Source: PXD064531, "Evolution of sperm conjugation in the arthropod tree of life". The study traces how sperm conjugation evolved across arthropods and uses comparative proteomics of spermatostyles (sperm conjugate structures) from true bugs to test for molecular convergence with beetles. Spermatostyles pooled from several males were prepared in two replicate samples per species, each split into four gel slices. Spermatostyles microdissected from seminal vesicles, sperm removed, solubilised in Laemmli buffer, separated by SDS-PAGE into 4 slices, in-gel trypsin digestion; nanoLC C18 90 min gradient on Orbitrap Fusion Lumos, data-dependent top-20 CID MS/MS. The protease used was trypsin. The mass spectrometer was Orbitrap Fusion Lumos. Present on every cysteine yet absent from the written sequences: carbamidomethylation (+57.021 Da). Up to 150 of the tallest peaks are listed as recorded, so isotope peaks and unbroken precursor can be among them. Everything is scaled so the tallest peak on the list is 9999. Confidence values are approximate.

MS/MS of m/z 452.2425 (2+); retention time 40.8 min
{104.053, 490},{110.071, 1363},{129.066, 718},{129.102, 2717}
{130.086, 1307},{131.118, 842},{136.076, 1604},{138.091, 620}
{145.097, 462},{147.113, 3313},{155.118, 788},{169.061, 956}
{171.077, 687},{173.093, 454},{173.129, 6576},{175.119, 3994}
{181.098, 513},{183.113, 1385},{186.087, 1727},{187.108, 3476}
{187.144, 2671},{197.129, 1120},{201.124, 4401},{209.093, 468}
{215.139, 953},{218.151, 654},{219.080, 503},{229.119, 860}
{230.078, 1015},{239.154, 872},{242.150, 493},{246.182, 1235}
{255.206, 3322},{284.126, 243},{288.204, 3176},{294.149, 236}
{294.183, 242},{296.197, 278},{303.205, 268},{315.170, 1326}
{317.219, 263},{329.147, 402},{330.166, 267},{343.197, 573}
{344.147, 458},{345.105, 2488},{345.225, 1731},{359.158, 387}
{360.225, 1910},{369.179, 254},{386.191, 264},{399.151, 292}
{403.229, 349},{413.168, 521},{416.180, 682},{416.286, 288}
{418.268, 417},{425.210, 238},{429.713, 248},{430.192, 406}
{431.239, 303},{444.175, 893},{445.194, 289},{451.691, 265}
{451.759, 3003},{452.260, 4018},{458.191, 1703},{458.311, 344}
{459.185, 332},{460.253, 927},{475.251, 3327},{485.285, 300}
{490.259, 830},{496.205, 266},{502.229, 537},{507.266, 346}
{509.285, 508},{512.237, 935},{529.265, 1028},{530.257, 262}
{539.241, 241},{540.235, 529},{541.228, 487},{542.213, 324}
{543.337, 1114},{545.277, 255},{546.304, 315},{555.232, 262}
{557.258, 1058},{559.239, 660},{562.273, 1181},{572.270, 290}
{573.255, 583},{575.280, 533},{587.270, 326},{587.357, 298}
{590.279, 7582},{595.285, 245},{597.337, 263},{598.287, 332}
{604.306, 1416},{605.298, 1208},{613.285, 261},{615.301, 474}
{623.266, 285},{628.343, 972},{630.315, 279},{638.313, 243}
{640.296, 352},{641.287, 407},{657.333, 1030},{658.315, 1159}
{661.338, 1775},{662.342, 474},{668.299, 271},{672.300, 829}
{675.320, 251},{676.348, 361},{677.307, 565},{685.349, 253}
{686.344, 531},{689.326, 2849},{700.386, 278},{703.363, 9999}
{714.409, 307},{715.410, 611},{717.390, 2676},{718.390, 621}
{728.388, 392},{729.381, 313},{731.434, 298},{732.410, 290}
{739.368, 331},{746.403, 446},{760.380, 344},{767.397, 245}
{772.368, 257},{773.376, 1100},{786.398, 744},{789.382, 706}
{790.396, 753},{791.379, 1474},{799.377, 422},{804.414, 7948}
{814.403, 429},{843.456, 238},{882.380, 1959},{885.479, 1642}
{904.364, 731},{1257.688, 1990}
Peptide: VTLDDNVK (confidence 99%)
Modifications: none
Precursor error: -0.5 ppm
Share of listed intensity explained: 38%
Cleavages seen: 7 of 7
Source protein: Uncharacterized protein (g.24719, A0A1B6F3W6)
Protein positions: 26-33
Fragment assignments: {"703.363": "y6", "804.414": "y7", "590.279": "y5", "173.129": "a2", "201.124": "b2", "475.251": "y4", "147.113": "y1", "129.102": "y1-H2O", "345.105": "int. DDN", "360.225": "y3", "458.191": "int. LDDN", "183.113": "b2-H2O", "130.086": "y1-NH3", "246.182": "y2", "444.175": "int. DDNV", "786.398": "y7-H2O", "573.255": "y5-NH3", "343.197": "y3-NH3", "344.147": "int. LDD", "329.147": "int. DNV", "640.296": "b6-H2O", "739.368": "b7-H2O", "572.270": "y5-H2O", "445.194": "int. TLDD", "296.197": "b3-H2O", "330.166": "int. TLD", "685.349": "y6-H2O"}